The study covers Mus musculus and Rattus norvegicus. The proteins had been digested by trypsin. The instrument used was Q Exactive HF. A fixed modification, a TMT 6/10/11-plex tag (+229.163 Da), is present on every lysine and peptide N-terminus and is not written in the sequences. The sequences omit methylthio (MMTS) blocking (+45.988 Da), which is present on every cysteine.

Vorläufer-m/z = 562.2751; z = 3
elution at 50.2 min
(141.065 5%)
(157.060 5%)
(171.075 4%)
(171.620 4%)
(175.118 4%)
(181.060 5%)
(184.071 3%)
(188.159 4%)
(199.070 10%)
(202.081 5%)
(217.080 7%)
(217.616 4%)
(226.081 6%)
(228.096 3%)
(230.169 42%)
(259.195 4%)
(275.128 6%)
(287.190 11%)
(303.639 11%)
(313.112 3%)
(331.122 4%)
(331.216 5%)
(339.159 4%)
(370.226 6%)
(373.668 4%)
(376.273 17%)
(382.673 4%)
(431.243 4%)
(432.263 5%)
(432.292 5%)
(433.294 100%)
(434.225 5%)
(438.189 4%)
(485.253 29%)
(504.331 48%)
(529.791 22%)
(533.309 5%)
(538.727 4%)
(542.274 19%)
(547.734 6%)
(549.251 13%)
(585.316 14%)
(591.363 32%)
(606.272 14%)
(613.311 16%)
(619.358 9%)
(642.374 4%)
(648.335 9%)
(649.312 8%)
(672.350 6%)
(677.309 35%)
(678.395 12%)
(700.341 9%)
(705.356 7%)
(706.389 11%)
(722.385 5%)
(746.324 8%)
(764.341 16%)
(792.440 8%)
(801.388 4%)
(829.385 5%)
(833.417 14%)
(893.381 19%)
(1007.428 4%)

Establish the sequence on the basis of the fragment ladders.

The precursor m/z of 562.2751 at charge 3+ translates to a neutral mass of 1683.803 Da.

Stepping through the y ions from the C-terminus, beginning from water plus a proton (19.018):
y1 376.273: +357.255 = K(+229.16)
y2 433.294: +57.021 = G
y3 504.331: +71.037 = A
y4 591.363: +87.032 = S
y5 678.395: +87.032 = S
y6 792.440: +114.045 = N
Subtract the last y ion from the whole peptide (MH+): 892.37 = a gap of unknown composition

b ions read from the N-terminal end; the starting point is a proton (1.007):
b1 287.190: +286.183 = G with the terminal +229.16
b2 434.225: +147.035 = M(+15.99)
b3 549.251: +115.026 = D
b4 606.272: +57.021 = G
b5 677.309: +71.037 = A
b6 764.341: +87.032 = S
b7 893.381: +129.040 = E
b8 1007.428: +114.047 = N

The peptide comes out as GM[+15.9949]DGASENSSAGK, calculated mass 1683.814 Da.

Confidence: 99%
Labelled peaks: {"internal-NS-H2O": 184.071, "internal-SE-H2O": 199.070, "internal-NS": 202.081, "internal-SE": 217.080, "intact tag": 230.169, "a1": 259.195, "b1": 287.190, "internal-SEN-H2O": 313.112, "internal-SEN": 331.122, "b2-CH4SO": 370.226, "y1": 376.273, "y2": 433.294, "b2": 434.225, "b3-CH4SO": 485.253, "y3": 504.331, "b4-CH4SO": 542.274, "b3": 549.251, "y4": 591.363, "b4": 606.272, "b5-CH4SO": 613.311, "a5": 649.312, "b5": 677.309, "y5": 678.395, "b6-CH4SO": 700.341, "b6-H2O": 746.324, "b6": 764.341, "y6": 792.440, "b7-CH4SO": 829.385, "b7": 893.381, "b8": 1007.428}